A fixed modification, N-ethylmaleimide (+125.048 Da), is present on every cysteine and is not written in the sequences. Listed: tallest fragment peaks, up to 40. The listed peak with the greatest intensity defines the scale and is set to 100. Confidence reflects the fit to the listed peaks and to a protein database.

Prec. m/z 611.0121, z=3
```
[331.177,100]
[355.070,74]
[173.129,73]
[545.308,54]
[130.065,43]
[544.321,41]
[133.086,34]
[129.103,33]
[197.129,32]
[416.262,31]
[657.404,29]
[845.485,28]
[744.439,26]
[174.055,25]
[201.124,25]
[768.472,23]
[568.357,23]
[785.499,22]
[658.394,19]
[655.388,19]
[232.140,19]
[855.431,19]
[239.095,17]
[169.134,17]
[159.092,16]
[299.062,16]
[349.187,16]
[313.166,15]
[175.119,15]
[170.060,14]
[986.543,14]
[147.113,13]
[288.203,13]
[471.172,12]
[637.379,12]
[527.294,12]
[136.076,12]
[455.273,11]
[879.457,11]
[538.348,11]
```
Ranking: {"RLNALSLW(+31.99)TSLQALGR": "90%"}
Formula: C80H135N25O24; Mass error: +1.8 ppm; Share of listed intensity explained: 31%; Bonds covered: 11 of 15; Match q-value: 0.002; Protein: Pyridoxal-dependent decarboxylase domain-containing protein 1 (Dmel\CG1486, Q9VRG8); Location: 363-378; Organism: Drosophila melanogaster; Order not fixed by the main ion series: R1-A4, A13-L14
Annotation:
```
[331.177,100] ?
[355.070,74] ?
[173.129,73] ?
[545.308,54] ?
[130.065,43] ?
[544.321,41] y_5
[133.086,34] ?
[129.103,33] ?
[197.129,32] ?
[416.262,31] y_4
[657.404,29] y_6
[845.485,28] y_8
[744.439,26] y_7
[174.055,25] ?
[201.124,25] ?
[768.472,23] b_7
[568.357,23] b_5
[785.499,22] ?
[658.394,19] ?
[655.388,19] b_6
[232.140,19] y_2
[855.431,19] ?
[239.095,17] ?
[169.134,17] ?
[159.092,16] imm W
[299.062,16] ?
[349.187,16] ?
[313.166,15] ?
[175.119,15] y_1
[170.060,14] ?
[986.543,14] b_8
[147.113,13] ?
[288.203,13] ?
[471.172,12] ?
[637.379,12] b_6-H2O
[527.294,12] y_5-NH3
[136.076,12] ?
[455.273,11] b_4
[879.457,11] ?
[538.348,11] ?
```

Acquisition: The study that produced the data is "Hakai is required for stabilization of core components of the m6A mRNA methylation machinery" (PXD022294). The sample was prepared from Drosophila melanogaster. Sample conditions: strain: S2R+; material: cells; genotype: control knockdown (lacZ dsRNA). The sample was digested using trypsin. Note that the data were acquired on Q Exactive Plus with HCD fragmentation.